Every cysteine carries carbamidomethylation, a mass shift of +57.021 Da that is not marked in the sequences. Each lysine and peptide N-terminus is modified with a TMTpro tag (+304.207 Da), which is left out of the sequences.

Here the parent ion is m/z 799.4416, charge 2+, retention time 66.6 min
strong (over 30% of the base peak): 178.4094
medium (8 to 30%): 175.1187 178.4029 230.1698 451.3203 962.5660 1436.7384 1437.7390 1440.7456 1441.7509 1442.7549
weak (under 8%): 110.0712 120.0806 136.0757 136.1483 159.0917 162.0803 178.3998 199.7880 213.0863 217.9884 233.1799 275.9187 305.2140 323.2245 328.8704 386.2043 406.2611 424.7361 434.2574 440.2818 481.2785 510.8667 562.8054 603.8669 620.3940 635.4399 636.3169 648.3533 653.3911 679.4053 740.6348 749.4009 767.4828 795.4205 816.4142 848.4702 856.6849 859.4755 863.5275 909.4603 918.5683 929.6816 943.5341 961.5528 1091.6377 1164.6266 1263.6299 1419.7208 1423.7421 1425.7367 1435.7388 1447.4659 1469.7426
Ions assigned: 175.1187 (y1 +R), 962.5660 (y8), 1164.6266 (y10 +SD), 434.2574 (b1 +E), 636.3169 (b3 +SD), 749.4009 (b4 +I), 848.4702 (b5 +V), 961.5528 (b6 +L), 386.2043 (y3-NH3), 943.5341 (b6-H2O), 406.2611 (a1), 136.0757 (immonium Y), 305.2140 (intact tag)
Likeliest peptide: ESDIVLYALDR
Certainty: 99%
Close rivals: -
PTMs: only the fixed ones; Backbone bonds with an ion: 6 of 10; Neutral mass: 1596.869 Da; Residues whose order the peaks leave open: S2-D3, Y7-D10

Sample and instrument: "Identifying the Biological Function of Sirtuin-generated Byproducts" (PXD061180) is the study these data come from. Source organism: Homo sapiens. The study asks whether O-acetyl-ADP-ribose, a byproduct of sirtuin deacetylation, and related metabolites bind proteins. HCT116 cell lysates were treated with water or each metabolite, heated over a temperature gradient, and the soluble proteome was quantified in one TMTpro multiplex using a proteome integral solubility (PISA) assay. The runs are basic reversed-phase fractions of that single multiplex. Conditions of this sample: strain: HCT116; material: cell lysate; extract: soluble fraction after 48-58 °C heat gradient; multiplexed treatments: water control, O-acetyl-ADP-ribose, ADP-ribose, nicotinamide, NAD, AMP (1 mM each). The protein sample was treated with trypsin for digestion. Spectra were acquired by HCD fragmentation; the instrument was Orbitrap Fusion Lumos.